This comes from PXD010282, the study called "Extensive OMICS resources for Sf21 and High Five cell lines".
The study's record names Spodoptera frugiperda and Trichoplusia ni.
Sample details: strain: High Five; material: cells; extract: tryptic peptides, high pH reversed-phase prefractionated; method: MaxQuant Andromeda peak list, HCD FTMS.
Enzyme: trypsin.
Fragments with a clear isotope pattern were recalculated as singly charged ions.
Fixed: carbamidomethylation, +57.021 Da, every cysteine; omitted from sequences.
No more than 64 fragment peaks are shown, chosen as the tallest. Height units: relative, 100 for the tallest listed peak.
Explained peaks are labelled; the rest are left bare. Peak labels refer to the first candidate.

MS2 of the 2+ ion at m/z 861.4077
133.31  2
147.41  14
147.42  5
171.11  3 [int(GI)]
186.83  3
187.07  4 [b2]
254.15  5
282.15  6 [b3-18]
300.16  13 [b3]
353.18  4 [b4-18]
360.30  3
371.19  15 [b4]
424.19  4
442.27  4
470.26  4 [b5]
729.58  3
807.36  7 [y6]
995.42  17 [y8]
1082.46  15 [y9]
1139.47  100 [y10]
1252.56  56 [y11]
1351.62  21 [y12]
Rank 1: EGIAVLGSGMSYHNMR - 99%
Mods: none
Formula: C72H116N22O23S2
Mass error: -1.0 ppm
Bonds covered: 8 of 15
Observed mass: 1720.801 Da
Stretches of unproven order: E1-G2, G9-M10, S11-R16